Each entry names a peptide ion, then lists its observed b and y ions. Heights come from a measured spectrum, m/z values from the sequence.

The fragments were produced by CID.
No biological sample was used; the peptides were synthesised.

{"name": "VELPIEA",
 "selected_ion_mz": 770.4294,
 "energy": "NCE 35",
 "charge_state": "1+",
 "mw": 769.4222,
 "mz_values": [342.202, 429.234, 439.255, 542.318, 552.339, 681.382],
 "intensity_values": [2, 100, 7, 27, 18, 57],
 "assignment": ["b3", "y4", "b4", "y5", "b5", "b6"]}

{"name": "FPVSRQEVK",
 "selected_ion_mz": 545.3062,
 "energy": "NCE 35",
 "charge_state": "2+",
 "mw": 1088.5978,
 "mz_values": [245.128, 246.181, 344.197, 358.198, 375.224, 423.246, 431.229, 471.772, 503.282, 587.330, 659.383, 715.389, 746.416, 844.431, 845.484, 942.537, 943.500],
 "intensity_values": [9, 39, 3, 1, 2, 11, 2, 100, 2, 5, 4, 4, 25, 99, 63, 5, 49],
 "assignment": ["b2", "y2", "b3", "b6 2+", "y3", "y7 2+", "b4", "y8 2+", "y4", "b5", "y5", "b6", "y6", "b7", "y7", "y8", "b8"]}

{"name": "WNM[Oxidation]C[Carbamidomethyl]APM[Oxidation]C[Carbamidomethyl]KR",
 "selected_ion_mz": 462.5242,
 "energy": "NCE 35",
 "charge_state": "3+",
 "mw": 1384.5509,
 "mz_values": [301.130, 354.170, 389.689, 448.165, 469.704, 543.222, 600.243, 606.227, 608.196, 610.280, 679.233, 707.333],
 "intensity_values": [7, 34, 12, 4, 20, 84, 100, 7, 2, 4, 2, 9],
 "assignment": ["b2", "y5 2+", "y6 2+", "b3", "y7 2+", "y8 2+", "y9 2+", "b9 2+", "b4", "y4", "b5", "y5"]}

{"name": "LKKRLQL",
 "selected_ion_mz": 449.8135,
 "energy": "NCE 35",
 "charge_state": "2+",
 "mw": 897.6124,
 "mz_values": [242.186, 320.237, 329.224, 370.281, 373.245, 384.266, 393.271, 526.382, 529.346, 639.466, 657.441, 767.525, 785.536],
 "intensity_values": [13, 2, 3, 2, 1, 38, 100, 5, 9, 5, 69, 1, 3],
 "assignment": ["b2", "b5 2+", "y5 2+", "b3", "y3", "b6 2+", "y6 2+", "b4", "y4", "b5", "y5", "b6", "y6"]}

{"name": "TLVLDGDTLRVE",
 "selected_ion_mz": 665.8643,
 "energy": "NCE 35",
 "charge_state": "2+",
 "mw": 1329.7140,
 "mz_values": [215.139, 247.129, 314.207, 403.230, 427.292, 516.314, 542.803, 558.798, 592.338, 599.340, 615.340, 617.362, 732.389, 789.410, 904.437, 928.499, 1017.521, 1084.600, 1116.589, 1183.668],
 "intensity_values": [13, 8, 17, 21, 8, 25, 100, 29, 52, 58, 8, 23, 12, 25, 33, 12, 42, 46, 15, 6],
 "assignment": ["b2", "y2", "b3", "y3", "b4", "y4", "b10 2+", "y10 2+", "b11 2+", "b6", "y11 2+", "y5", "y6", "y7", "y8", "b9", "y9", "b10", "y10", "b11"]}

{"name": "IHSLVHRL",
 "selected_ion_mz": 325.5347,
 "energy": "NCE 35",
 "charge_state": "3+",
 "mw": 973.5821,
 "mz_values": [132.102, 169.595, 213.135, 251.150, 262.669, 288.203, 319.211, 338.182, 344.200, 362.727, 422.251, 425.262, 431.256, 451.266, 524.330, 550.335, 637.414],
 "intensity_values": [3, 1, 12, 19, 7, 63, 56, 1, 1, 44, 37, 21, 100, 7, 7, 2, 1],
 "assignment": ["y1", "b3 2+", "y3 2+", "b2", "y4 2+", "y2", "y5 2+", "b3", "b6 2+", "y6 2+", "b7 2+", "y3", "y7 2+", "b4", "y4", "b5", "y5"]}

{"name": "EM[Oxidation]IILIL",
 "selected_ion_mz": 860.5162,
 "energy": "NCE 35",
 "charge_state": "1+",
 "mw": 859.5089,
 "mz_values": [390.169, 503.253, 616.337, 729.422],
 "intensity_values": [5, 13, 42, 100],
 "assignment": ["b3", "b4", "b5", "b6"]}

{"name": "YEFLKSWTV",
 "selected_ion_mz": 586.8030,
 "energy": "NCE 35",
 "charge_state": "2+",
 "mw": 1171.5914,
 "mz_values": [219.134, 293.113, 341.184, 405.213, 440.182, 440.750, 492.245, 505.271, 528.263, 553.266, 620.340, 681.361, 733.424, 768.393, 880.493, 954.472, 1009.535, 1055.520],
 "intensity_values": [7, 50, 5, 1, 21, 5, 4, 3, 15, 17, 26, 6, 21, 2, 100, 12, 3, 15],
 "assignment": ["y2", "b2", "b5 2+", "y3", "b3", "y7 2+", "y4", "y8 2+", "b8 2+", "b4", "y5", "b5", "y6", "b6", "y7", "b7", "y8", "b8"]}

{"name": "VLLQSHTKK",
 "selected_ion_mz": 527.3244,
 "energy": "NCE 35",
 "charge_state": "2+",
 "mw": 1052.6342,
 "mz_values": [213.160, 257.161, 275.208, 300.677, 326.244, 339.700, 364.706, 376.255, 390.224, 421.248, 454.302, 477.790, 513.314, 541.334, 600.346, 678.393, 728.405, 779.441, 841.489, 907.536, 954.573],
 "intensity_values": [40, 3, 7, 2, 12, 3, 2, 18, 5, 91, 21, 76, 42, 4, 55, 15, 54, 23, 100, 58, 2],
 "assignment": ["b2", "y4 2+", "y2", "y5 2+", "b3", "b6 2+", "y6 2+", "y3", "b7 2+", "y7 2+", "b4", "y8 2+", "y4", "b5", "y5", "b6", "y6", "b7", "y7", "b8", "y8"]}

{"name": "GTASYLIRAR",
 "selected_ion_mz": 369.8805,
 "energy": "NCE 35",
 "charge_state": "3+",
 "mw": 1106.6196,
 "mz_values": [159.076, 314.716, 317.146, 396.248, 439.764, 475.283],
 "intensity_values": [8, 1, 2, 5, 23, 100],
 "assignment": ["b2", "y5 2+", "b4", "y6 2+", "y7 2+", "y8 2+"]}

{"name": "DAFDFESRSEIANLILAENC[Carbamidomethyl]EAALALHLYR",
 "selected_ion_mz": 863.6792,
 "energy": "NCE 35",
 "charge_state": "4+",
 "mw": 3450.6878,
 "mz_values": [451.266, 578.827, 581.966, 588.325, 619.661, 649.288, 658.843, 684.807, 695.370, 701.409, 715.864, 719.049, 725.278, 741.828, 756.744, 772.446, 780.385, 798.370, 799.758, 812.310, 815.904, 828.769, 854.912, 872.446, 880.802, 885.531, 909.813, 911.455, 928.988, 946.973, 952.827, 956.568, 968.411, 985.530, 1001.850, 1011.494, 1027.605, 1038.845, 1040.192, 1042.552, 1055.443, 1068.516, 1078.070, 1089.215, 1093.199, 1134.612, 1148.531, 1156.647, 1184.485, 1297.570, 1368.607],
 "intensity_values": [2, 1, 2, 7, 2, 7, 5, 10, 2, 7, 19, 3, 4, 21, 1, 12, 52, 100, 38, 2, 93, 2, 6, 9, 2, 5, 2, 22, 89, 17, 3, 5, 3, 9, 2, 6, 6, 2, 2, 17, 3, 3, 7, 3, 2, 2, 2, 3, 6, 4, 2],
 "assignment": ["y3", "y10 2+", "y15 3+", "y4", "y16 3+", "b11 2+", "y11 2+", "b12 2+", "y18 3+", "y5", "y12 2+", "y19 3+", "b6", "b13 2+", "y20 3+", "y6", "y13 2+", "b14 2+", "y21 3+", "b7", "y14 2+", "y22 3+", "b15 2+", "y15 2+", "y23 3+", "y7", "y24 3+", "b16 2+", "y16 2+", "b17 2+", "y25 3+", "y8", "b8", "y17 2+", "y26 3+", "b18 2+", "y9", "b28 3+", "y27 3+", "y18 2+", "b9", "b19 2+", "y19 2+", "y28 3+", "b29 3+", "y20 2+", "b20 2+", "y10", "b10", "b11", "b12"]}